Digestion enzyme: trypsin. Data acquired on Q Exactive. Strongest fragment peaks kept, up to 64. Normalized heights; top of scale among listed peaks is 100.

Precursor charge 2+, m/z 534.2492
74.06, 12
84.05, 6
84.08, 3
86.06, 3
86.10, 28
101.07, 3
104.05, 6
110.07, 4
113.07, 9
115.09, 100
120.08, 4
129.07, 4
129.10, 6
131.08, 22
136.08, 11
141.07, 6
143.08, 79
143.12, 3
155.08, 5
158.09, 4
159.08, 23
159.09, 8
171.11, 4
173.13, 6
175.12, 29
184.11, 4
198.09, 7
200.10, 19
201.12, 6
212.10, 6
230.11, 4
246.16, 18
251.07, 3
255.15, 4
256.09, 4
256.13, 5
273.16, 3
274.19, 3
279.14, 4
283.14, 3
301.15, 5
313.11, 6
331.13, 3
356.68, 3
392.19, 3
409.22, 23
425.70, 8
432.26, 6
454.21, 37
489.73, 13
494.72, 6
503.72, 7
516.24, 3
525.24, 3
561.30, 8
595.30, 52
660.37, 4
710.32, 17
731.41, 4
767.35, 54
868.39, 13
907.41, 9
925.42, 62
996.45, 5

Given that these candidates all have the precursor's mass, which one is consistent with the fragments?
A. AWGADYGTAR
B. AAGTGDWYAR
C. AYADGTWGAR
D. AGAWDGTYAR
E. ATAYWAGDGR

Option: B; peptide: AAGTGDWYAR.

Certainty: high, 99%
Annotated peaks:
- 175.12: y(1)
- 246.16: y(2)
- 409.22: y(3)
- 595.30: y(4)
- 710.32: y(5)
- 767.35: y(6)
- 868.39: y(7)
- 925.42: y(8)
- 996.45: y(9)
- 143.08: b(2)
- 200.10: b(3)
- 301.15: b(4)
- 158.09: y(1)-NH3
- 392.19: y(3)-NH3
- 425.70: y(7)-H2O²⁺
- 907.41: y(8)-H2O
- 454.21: y(8)-H2O²⁺
- 489.73: y(9)-H2O²⁺
- 283.14: b(4)-H2O
- 115.09: a(2)
- 273.16: a(4)
- 525.24: precursor-H2O²⁺
- 101.07: int(AG-CO)
- 129.07: int(AG)
- 131.08: int(GT-CO)
- 141.07: int(GT-H2O)
- 159.08: int(GT)
- 212.10: int(AGT-H2O)
- 230.11: int(AGT)
- 331.13: int(GTGD)
- 74.06: Imm-T
- 136.08: Imm-Y
- 159.09: Imm-W